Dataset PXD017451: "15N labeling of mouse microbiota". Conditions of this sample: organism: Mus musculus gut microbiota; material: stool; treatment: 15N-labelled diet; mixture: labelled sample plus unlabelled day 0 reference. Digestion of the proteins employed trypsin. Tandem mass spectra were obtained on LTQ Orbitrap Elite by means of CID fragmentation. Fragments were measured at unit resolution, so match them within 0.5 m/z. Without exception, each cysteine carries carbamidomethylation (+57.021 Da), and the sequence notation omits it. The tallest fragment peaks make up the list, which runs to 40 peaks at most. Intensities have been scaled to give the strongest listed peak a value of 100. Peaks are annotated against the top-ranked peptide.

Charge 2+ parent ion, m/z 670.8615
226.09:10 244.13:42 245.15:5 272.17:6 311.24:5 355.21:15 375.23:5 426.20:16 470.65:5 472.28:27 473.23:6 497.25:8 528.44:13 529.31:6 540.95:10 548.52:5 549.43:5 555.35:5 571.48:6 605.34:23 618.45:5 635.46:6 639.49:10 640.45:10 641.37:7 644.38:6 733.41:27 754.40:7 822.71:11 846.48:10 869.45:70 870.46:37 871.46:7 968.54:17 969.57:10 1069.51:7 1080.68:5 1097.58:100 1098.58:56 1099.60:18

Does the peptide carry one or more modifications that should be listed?
The answer is no.

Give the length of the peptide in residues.
Its length is 12 residues.

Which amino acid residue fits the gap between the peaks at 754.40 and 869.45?
With a residue mass of 115.03, aspartate (D) matches the gap of 115.05.

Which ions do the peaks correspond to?
1097.58 -> b10; 869.45 -> b8; 1098.58 -> b10 isotope; 244.13 -> y2; 870.46 -> b8 isotope; 472.28 -> y4; 605.34 -> y11-H2O++; 968.54 -> b9; 355.21 -> y3-H2O; 528.44 -> y9++; 226.09 -> y2-H2O; 640.45 -> b6; 969.57 -> b9 isotope; 754.40 -> b7; 1069.51 -> a10; 473.23 -> y4 isotope; 1080.68 -> b10-NH3

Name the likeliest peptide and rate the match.
IGDRVVNDVEPK 99%

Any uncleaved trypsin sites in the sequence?
Count: 1. Location: after R4.

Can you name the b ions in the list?
b6, b7, b8, b9 and b10.